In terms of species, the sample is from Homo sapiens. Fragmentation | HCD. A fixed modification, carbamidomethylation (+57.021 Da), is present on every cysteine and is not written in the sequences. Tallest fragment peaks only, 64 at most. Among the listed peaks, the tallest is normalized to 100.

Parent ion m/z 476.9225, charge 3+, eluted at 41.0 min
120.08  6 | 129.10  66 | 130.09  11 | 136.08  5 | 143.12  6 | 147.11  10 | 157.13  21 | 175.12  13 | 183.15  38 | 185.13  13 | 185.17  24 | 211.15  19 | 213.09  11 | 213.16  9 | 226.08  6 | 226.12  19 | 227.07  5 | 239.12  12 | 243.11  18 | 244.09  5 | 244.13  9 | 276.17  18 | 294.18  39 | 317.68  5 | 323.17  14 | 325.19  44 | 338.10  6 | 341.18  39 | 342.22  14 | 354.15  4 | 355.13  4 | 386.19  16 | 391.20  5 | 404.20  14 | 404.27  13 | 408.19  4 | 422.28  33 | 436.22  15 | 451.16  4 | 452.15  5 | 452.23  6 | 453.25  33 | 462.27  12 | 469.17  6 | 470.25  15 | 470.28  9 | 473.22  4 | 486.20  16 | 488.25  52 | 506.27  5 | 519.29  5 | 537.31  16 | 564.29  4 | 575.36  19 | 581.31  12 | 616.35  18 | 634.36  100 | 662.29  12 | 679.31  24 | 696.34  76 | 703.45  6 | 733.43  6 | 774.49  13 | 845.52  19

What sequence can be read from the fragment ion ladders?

Neutral mass 1427.746 Da (precursor m/z 476.9225, 3+).

y series | from C-terminus | start H2O + H+ (19.018):
y1 147.11: +128.09 = K
y2 294.18: +147.07 = F
y3 422.28: +128.10 = K
y4 537.31: +115.03 = D
y5 634.36: +97.05 = P
y6 733.43: +99.07 = V
What is left from the last y ion to MH+: 695.32 = an unresolved gap

With a proton (1.007) as the starting point, the b ladder from the N-terminus reads:
b2 211.15: +210.14 = possibly L/I + P
b3 325.19: +114.04 = N
b4 453.25: +128.06 = Q
b5 581.31: +128.06 = Q
b6 696.34: +115.03 = D

Combined: [210.14]NQQDVPDKFK. These steps give only the mass of each gap.

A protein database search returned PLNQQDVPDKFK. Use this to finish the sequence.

PL accounts for the 210.14 gap (calc. 210.137).
Total: 1427.741 Da calculated, 1427.746 Da from the precursor.

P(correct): 0.99
Identified fragments:
m/z 634.36: y5
m/z 696.34: b6
m/z 129.10: y1-H2O
m/z 488.25: internal-PDKF
m/z 325.19: b3
m/z 341.18: internal-PDK
m/z 294.18: y2
m/z 183.15: a2
m/z 422.28: y3
m/z 453.25: b4
m/z 679.31: b6-NH3
m/z 211.15: b2
m/z 276.17: y2-H2O
m/z 616.35: y5-H2O
m/z 243.11: internal-NQ
m/z 537.31: y4
m/z 486.20: internal-NQQD
m/z 436.22: b4-NH3
m/z 404.27: y3-H2O
m/z 581.31: b5
m/z 213.09: internal-PD
m/z 130.09: y1-NH3
m/z 147.11: y1
m/z 244.13: internal-DK
m/z 120.08: imm F
m/z 733.43: y6
m/z 317.68: y5++
m/z 519.29: y4-H2O
m/z 244.09: internal-QD
m/z 391.20: internal-DKF
m/z 564.29: b5-NH3